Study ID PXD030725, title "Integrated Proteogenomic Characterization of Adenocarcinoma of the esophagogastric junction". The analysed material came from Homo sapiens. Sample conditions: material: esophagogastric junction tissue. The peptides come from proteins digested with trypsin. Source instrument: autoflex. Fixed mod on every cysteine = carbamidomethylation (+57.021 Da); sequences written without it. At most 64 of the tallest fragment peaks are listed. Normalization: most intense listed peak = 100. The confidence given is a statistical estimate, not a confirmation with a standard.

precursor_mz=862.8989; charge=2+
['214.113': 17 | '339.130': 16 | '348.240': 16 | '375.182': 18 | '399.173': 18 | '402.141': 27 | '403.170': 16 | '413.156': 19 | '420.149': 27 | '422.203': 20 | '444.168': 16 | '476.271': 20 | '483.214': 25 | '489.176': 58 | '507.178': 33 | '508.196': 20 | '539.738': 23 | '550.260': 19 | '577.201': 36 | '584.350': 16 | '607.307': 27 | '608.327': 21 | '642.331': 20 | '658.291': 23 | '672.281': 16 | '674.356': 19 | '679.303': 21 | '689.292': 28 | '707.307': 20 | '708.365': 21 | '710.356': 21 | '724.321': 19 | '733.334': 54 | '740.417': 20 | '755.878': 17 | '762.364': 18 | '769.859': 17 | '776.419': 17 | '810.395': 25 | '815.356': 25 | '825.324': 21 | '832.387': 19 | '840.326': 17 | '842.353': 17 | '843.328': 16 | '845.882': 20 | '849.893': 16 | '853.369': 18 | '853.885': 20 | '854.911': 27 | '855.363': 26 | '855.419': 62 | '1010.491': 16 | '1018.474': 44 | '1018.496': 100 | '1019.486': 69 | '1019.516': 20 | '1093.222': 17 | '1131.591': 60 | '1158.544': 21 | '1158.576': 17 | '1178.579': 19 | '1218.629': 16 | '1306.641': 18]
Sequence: STACSSIYFTMESLK - 0.99
Modified residues: only the fixed ones | Elemental formula: C74H117N17O26S2 | Mass error: +2.0 ppm | Matched intensity: 38% | Bond coverage: 9 of 14 | From protein: Cytoplasmic dynein 1 heavy chain 1 (DYNC1H1, Q14204) | Location: 3805-3819 | Precursor neutral mass: 1723.783 Da | Termini: one end was not made by the enzyme | Order taken from the database: S1-A3, E12-K15
Peak labels:
- b_4-H2O, 402.141
- b_4, 420.149
- y_4, 476.271
- b_5-H2O, 489.176
- b_5, 507.178
- y_5, 607.307
- a_7, 679.303
- b_7-H2O, 689.292
- b_7, 707.307
- y_6, 708.365
- y_12-H2O++, 724.321
- y_12++, 733.334
- prec-H2O++, 853.885
- y_7, 855.419
- y_8, 1018.496
- y_9, 1131.591
- y_10, 1218.629